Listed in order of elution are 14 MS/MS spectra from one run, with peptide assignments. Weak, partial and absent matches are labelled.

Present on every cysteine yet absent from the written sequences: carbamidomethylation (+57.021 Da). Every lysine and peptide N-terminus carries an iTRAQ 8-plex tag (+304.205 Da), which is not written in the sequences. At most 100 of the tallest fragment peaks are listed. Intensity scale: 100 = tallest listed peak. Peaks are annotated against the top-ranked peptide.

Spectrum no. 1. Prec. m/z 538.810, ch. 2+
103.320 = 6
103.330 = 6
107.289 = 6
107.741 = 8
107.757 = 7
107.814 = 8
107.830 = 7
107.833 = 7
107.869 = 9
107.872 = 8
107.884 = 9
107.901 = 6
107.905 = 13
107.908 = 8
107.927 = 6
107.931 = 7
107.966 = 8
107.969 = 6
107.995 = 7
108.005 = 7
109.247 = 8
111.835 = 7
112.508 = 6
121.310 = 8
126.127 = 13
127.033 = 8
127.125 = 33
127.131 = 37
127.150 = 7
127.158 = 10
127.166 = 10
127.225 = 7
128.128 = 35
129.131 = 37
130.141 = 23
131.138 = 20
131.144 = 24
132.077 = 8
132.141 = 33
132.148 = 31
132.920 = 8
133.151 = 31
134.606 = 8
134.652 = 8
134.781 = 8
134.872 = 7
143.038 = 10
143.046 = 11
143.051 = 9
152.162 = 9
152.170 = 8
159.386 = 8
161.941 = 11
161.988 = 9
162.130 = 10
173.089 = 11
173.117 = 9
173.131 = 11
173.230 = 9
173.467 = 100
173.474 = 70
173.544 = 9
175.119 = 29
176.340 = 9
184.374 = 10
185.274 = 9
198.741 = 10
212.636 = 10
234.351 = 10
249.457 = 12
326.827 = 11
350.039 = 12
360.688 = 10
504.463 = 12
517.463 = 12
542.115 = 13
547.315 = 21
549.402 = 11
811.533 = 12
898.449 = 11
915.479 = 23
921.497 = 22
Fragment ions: none
Likeliest peptide: unknown

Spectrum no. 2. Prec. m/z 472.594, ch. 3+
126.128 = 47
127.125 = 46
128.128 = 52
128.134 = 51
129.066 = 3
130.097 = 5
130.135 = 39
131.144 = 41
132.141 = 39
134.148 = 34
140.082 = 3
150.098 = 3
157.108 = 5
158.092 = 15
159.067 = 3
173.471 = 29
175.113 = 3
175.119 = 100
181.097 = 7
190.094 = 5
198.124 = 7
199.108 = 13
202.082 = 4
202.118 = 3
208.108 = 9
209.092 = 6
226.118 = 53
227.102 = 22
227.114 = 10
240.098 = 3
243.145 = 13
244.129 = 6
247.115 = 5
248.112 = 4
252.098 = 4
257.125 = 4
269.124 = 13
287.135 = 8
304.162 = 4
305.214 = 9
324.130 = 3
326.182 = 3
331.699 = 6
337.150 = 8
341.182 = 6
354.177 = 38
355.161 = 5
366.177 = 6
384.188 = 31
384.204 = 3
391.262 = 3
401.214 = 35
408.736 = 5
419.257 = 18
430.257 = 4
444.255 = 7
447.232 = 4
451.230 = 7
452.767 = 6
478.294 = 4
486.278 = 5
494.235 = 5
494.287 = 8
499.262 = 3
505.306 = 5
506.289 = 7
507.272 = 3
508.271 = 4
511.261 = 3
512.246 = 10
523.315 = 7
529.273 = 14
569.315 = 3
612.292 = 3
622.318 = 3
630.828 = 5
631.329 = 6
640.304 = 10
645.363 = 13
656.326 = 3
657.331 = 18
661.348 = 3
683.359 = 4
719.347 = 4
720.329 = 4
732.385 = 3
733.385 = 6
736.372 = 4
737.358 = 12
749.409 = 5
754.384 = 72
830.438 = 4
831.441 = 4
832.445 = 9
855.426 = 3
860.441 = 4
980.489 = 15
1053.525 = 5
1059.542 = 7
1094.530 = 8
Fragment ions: y1-H2O at 157.108; y1-NH3 at 158.092; y1 at 175.119; y2-NH3 at 287.135; y2 at 304.162; intact tag at 305.214; b3^2+ at 331.699; QPE-H2O internal at 337.150; PQQ internal at 354.177; QPE internal at 355.161; y3-NH3 at 384.188; a1 at 391.262; y3 at 401.214; b1 at 419.257; b5^2+ at 444.255; y7-NH3^2+ at 447.232; PQQP internal at 451.230; a2 at 478.294; y8^2+ at 499.262; b2 at 506.289; y4-H2O at 511.261; y4-NH3 at 512.246; y4 at 529.273; y5-NH3 at 640.304; b3-NH3 at 645.363; y5 at 657.331; y6-H2O at 736.372; y6-NH3 at 737.358; y6 at 754.384; y8-NH3 at 980.489
Likeliest peptide: NSRPQQPER
Conf.: very strong
Competing matches: none in contention
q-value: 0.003 | Protein match: Ubiquitin-binding protein CUE5 (CUE5, Q08412)

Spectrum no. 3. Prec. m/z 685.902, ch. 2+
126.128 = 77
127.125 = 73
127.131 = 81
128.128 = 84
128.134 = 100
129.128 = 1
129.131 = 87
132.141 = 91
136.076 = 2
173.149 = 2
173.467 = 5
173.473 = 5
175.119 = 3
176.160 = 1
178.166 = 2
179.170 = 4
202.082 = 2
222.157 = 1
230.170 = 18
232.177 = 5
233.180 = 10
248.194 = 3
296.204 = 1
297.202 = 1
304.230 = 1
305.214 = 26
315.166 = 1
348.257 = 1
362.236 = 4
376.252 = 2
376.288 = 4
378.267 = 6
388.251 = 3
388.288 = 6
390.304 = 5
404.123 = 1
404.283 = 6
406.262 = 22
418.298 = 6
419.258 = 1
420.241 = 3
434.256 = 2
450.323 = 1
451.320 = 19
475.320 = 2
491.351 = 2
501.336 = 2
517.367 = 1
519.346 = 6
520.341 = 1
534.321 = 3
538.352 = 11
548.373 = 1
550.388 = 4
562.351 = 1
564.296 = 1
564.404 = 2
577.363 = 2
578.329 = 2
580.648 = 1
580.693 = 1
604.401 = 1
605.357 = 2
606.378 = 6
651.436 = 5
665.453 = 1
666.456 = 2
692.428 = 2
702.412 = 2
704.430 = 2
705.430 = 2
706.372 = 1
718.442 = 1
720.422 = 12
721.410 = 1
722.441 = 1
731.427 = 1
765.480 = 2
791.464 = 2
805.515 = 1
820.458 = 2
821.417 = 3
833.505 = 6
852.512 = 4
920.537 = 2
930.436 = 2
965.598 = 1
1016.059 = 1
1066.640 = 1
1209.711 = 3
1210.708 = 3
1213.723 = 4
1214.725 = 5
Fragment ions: intact tag at 305.214; a1 at 390.304; b1 at 418.298; y1 at 451.320; y2 at 550.388; b2 at 578.329; y4-H2O at 704.430; y4 at 722.441; b5 at 821.417
Likeliest peptide: LCAGDVK
Conf.: strong
Competing matches: none in contention
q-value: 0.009 | Protein match: Peptidyl-prolyl cis-trans isomerase CYP7 (CPR7, P47103)

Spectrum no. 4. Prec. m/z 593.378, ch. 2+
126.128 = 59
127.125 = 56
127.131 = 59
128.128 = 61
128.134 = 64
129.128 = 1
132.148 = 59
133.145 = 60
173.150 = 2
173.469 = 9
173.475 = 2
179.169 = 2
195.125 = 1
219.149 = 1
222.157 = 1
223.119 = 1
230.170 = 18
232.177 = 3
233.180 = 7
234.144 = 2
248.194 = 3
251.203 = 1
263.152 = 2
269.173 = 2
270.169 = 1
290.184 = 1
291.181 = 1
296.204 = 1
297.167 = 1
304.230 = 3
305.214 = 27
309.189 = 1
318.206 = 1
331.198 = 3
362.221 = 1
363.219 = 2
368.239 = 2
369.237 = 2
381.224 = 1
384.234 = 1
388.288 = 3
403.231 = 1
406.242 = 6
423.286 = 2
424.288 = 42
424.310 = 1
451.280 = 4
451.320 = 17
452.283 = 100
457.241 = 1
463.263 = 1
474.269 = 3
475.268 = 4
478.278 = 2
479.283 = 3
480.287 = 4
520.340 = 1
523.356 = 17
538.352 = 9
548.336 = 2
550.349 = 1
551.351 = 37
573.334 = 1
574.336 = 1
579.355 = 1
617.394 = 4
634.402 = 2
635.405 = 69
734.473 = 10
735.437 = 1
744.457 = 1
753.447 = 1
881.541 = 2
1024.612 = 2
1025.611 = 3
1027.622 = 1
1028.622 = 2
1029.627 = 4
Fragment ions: none
Likeliest peptide: unassigned

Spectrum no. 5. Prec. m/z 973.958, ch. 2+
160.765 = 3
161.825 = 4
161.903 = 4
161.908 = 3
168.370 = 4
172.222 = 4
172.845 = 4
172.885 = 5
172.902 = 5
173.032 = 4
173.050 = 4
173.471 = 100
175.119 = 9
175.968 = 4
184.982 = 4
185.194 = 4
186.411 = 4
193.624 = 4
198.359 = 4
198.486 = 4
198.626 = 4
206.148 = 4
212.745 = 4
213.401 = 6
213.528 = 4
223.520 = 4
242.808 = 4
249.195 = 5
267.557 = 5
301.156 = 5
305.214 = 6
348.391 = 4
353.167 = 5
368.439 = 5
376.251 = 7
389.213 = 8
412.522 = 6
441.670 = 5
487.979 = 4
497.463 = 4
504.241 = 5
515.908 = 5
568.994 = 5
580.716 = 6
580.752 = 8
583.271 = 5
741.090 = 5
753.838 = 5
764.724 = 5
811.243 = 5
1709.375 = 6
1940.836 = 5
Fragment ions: none
Likeliest peptide: no confident match

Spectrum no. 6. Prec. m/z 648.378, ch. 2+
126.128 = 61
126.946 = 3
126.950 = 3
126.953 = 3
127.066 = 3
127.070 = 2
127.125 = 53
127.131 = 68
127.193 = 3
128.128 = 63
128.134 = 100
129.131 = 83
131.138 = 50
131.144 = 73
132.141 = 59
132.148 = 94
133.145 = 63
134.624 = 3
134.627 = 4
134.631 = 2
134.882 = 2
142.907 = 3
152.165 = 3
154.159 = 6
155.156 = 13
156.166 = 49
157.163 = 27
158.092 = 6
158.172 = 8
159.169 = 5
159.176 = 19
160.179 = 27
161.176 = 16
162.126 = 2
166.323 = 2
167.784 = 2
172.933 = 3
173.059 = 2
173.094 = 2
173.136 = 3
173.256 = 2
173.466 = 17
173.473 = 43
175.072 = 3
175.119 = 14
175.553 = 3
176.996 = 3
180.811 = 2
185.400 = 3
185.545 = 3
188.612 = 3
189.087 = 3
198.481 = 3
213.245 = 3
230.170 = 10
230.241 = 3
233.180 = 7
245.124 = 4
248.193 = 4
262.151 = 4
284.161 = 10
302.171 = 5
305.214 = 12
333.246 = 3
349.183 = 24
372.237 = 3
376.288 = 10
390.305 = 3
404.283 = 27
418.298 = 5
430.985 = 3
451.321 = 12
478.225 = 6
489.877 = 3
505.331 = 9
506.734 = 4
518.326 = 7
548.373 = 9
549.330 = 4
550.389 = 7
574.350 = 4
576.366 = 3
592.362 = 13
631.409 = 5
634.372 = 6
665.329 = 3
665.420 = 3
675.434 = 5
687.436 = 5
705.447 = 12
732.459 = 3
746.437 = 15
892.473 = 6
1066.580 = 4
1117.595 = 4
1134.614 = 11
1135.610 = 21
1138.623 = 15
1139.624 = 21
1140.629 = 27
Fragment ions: y1-NH3 at 158.092; y1 at 175.119; y2-NH3 at 245.124; y2 at 262.151; intact tag at 305.214; y3 at 349.183; a1 at 376.288; b1 at 404.283; y4 at 478.225; b2 at 505.331; b3-H2O at 574.350; b3 at 592.362; b4-H2O at 687.436; b4 at 705.447; y8 at 892.473
Likeliest peptide: VTSLLESSR
Conf.: strong
Competing matches: none in contention
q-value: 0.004 | Protein match: Autophagy-related protein 18 (ATG18, P43601)

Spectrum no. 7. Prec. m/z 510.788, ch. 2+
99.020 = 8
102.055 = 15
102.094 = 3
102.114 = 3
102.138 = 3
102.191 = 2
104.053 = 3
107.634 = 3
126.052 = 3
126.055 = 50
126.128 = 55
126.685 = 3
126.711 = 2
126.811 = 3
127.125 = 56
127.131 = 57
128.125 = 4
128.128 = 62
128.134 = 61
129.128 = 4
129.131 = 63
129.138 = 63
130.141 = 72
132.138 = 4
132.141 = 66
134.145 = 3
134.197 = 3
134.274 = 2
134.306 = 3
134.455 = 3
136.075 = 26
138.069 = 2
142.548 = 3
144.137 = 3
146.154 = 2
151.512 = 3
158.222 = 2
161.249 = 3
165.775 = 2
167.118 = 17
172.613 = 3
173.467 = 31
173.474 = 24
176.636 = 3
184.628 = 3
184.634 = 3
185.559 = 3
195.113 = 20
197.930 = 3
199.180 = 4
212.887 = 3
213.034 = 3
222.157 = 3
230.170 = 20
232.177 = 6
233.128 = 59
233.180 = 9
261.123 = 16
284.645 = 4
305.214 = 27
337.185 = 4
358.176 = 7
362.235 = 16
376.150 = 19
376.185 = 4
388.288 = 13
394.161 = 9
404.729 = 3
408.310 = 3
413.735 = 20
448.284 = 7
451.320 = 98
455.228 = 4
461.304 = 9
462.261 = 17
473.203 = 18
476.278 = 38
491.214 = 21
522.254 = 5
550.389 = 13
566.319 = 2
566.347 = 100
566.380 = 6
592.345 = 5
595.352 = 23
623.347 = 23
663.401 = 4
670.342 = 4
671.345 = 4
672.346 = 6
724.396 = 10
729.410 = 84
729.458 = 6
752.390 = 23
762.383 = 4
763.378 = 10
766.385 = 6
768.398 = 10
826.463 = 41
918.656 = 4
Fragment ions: none
Likeliest peptide: none found

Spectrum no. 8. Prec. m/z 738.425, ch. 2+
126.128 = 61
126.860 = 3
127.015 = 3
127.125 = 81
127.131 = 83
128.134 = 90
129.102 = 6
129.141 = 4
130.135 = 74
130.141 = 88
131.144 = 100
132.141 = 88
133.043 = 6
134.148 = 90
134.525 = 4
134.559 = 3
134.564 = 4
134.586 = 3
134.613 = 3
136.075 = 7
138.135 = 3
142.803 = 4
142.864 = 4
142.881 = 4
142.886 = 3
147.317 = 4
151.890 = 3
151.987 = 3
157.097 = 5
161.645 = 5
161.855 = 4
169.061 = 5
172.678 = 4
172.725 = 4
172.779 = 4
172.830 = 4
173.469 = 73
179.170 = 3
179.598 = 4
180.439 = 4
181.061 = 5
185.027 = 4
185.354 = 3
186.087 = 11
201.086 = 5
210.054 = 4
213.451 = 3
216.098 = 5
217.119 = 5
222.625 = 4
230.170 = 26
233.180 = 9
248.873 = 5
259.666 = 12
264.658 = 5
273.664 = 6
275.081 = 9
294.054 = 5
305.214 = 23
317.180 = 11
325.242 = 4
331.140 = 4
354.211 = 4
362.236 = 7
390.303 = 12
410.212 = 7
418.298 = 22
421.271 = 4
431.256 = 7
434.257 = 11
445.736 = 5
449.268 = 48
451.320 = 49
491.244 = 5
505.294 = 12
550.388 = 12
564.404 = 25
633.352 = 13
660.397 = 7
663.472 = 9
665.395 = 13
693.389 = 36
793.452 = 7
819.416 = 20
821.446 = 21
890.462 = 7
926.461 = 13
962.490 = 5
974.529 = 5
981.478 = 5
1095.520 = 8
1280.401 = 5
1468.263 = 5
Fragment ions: none
Likeliest peptide: not identified

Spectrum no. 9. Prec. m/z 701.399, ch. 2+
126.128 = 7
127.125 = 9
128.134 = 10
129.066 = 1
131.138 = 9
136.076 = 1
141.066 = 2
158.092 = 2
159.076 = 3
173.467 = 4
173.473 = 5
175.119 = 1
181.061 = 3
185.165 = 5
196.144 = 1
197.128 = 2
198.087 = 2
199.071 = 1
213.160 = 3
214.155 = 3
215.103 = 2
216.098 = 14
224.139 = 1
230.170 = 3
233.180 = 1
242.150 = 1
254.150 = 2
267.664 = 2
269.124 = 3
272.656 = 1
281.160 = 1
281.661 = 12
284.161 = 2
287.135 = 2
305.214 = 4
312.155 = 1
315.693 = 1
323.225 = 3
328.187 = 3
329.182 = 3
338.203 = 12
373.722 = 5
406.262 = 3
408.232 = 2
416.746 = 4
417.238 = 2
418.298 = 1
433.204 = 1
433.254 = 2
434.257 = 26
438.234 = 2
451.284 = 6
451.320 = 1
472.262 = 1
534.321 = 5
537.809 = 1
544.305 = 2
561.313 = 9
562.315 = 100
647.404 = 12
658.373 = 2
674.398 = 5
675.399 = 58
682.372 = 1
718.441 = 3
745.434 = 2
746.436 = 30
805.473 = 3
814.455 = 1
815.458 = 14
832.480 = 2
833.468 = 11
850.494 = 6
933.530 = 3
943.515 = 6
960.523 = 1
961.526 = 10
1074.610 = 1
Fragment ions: none
Likeliest peptide: unidentified

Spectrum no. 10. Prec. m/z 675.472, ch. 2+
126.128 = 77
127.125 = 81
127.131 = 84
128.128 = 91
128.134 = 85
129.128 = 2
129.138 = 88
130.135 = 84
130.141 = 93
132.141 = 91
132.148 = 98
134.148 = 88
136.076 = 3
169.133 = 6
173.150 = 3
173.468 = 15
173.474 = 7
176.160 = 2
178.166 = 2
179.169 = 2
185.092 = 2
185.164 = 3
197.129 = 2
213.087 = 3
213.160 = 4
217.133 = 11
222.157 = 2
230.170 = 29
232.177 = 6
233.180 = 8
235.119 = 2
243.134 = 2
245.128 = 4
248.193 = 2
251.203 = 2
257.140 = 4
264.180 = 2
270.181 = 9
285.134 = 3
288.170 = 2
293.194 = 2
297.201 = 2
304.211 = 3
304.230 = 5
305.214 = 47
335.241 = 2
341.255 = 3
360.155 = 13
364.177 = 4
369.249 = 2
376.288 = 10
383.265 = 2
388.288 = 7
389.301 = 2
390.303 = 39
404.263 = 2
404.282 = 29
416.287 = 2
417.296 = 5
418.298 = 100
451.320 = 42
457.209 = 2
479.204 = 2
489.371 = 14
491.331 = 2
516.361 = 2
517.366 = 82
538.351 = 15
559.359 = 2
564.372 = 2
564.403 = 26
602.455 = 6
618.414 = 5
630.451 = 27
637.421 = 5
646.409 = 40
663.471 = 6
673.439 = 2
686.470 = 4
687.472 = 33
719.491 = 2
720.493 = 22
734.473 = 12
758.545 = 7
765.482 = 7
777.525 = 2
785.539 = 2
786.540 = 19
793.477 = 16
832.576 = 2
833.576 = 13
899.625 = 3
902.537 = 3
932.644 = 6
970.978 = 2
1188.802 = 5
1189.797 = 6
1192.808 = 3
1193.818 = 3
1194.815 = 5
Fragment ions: VIG internal at 270.181; intact tag at 305.214; VIGV internal at 369.249; IGVL internal at 383.265; a1 at 390.303; y5^2+ at 417.296; b1 at 418.298; y1 at 451.320; a2 at 489.371; b2 at 517.366; y2 at 564.403; a3 at 602.455; b3 at 630.451; y3 at 663.471; b4 at 687.472; y4 at 720.493; a5 at 758.545; b5 at 786.540; y5 at 833.576; b6 at 899.625; y6 at 932.644
Likeliest peptide: LVIGVLK
Conf.: strong
Competing matches: none in contention
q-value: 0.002 | Protein match: LSM complex subunit LSM7 (LSM7, P53905)

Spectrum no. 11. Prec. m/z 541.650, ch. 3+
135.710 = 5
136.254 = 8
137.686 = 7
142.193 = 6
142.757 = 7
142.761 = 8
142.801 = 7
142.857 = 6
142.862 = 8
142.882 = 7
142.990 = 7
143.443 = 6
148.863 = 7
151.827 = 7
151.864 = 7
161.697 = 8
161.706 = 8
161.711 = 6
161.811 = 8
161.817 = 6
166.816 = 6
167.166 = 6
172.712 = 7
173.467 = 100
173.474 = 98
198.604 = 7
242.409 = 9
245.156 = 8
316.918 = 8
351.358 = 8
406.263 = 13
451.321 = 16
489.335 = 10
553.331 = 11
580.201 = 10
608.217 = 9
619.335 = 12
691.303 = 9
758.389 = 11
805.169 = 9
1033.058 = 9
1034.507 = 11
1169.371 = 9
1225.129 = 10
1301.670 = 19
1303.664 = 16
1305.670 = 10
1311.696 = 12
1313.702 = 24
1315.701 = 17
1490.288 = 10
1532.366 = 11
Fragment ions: none
Likeliest peptide: unidentified

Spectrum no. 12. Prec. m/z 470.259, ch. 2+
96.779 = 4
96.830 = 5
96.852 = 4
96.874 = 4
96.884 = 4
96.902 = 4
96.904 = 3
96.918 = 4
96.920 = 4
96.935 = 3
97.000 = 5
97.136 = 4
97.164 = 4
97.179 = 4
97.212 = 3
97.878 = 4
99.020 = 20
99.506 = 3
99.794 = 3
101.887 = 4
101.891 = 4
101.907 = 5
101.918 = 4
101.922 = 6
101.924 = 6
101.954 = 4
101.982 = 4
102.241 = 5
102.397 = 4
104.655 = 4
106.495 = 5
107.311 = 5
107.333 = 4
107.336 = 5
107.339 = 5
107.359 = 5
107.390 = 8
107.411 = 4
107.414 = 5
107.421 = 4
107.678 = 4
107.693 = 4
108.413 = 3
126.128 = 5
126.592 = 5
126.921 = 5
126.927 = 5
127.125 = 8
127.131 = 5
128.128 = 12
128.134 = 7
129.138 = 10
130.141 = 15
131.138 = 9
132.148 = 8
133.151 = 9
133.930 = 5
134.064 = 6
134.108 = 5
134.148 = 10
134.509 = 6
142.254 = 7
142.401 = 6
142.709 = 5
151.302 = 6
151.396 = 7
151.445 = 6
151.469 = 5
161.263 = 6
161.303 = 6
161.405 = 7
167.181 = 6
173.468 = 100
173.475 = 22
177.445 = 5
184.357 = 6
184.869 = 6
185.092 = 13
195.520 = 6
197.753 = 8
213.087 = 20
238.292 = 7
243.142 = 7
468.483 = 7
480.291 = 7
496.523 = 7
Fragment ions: none
Likeliest peptide: no reliable match

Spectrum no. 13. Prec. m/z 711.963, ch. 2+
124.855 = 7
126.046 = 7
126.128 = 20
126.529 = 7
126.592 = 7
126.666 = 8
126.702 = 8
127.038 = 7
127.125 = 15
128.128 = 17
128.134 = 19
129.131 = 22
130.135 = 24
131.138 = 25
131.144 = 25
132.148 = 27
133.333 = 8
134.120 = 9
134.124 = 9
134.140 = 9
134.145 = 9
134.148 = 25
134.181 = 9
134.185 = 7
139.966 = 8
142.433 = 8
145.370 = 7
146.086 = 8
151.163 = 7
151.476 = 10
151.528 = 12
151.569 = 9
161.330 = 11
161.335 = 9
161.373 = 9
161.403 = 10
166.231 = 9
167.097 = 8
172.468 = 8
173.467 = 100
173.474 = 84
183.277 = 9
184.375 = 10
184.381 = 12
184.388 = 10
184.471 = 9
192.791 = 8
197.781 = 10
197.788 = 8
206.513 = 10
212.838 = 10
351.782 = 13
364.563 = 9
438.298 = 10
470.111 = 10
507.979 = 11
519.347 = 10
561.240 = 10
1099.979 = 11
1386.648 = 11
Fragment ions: none
Likeliest peptide: unidentified

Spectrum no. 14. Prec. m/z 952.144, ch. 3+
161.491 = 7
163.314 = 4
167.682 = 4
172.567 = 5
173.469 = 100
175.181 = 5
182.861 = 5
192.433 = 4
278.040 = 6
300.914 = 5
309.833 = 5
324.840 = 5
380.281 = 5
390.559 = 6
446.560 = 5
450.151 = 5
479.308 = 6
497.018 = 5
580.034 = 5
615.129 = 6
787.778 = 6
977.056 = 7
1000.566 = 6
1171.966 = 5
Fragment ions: none
Likeliest peptide: no confident match

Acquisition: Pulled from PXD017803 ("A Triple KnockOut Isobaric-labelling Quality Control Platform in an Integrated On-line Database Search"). This sample is of Saccharomyces cerevisiae origin. The study presents a quality control platform for isobaric-tag (TMTpro) quantification built on a Triple Knock-Out yeast digest standard, in which knockout channels reveal ratio compression from ion interference. Labelled standard digests are acquired with different acquisition methods to compare interference and instrument performance. Proteins were subjected to digestion with trypsin. Note that fragmentation was by HCD.